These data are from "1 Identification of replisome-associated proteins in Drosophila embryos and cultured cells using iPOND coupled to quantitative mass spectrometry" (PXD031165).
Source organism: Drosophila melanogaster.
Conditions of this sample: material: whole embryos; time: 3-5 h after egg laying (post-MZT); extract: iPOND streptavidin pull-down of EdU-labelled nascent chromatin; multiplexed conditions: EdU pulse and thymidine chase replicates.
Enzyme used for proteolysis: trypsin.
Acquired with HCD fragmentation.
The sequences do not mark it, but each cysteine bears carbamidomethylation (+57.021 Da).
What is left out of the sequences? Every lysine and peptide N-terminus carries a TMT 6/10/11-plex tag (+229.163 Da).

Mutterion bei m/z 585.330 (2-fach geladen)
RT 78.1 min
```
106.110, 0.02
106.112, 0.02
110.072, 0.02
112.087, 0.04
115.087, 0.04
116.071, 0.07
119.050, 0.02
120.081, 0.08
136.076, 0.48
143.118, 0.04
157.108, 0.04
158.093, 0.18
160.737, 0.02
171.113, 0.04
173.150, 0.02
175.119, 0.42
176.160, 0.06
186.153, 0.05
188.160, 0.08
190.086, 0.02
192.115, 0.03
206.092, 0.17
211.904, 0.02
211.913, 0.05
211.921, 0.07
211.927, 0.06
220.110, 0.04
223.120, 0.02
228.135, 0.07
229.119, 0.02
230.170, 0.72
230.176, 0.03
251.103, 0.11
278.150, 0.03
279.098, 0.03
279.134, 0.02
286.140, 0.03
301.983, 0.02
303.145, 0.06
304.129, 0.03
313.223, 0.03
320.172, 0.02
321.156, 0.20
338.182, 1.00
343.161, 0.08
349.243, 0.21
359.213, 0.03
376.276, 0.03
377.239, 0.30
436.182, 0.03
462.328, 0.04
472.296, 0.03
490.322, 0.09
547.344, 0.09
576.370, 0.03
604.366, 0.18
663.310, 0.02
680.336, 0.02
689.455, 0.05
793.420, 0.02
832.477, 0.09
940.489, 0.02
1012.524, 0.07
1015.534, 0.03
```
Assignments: 175.119 [y1 +R]; 338.182 [y2 +Y]; 680.336 [y6]; 793.420 [y7 +I]; 377.239 [b1 +F]; 490.322 [b2 +I]; 547.344 [b3 +G]; 604.366 [b4 +G]; 832.477 [b6 +LD]; 157.108 [y1-H2O]; 158.093 [y1-NH3]; 320.172 [y2-H2O]; 321.156 [y2-NH3]; 436.182 [y3-NH3]; 663.310 [y6-NH3]; 349.243 [a1]; 462.328 [a2]; 576.370 [a4]; 143.118 [int. IG-CO]; 171.113 [int. IG]; 228.135 [int. IGG]; 229.119 [int. LD]; 251.103 [int. DY-CO]; 279.098 [int. DY]; 286.140 [int. GLD]; 343.161 [int. GGLD]; 112.087 [imm R-NH3]; 120.081 [imm F]; 136.076 [imm Y]; 230.170 [tag ion]
Suggested sequence: FIGGLDYR 99%
Molecular formula: C52[13C]4H85N12[15N]O14 | Matched intensity: 77% | Bond coverage: 6 of 7 | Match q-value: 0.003 | Measured neutral mass: 1168.645 Da | Peptide ends: one end was not made by the enzyme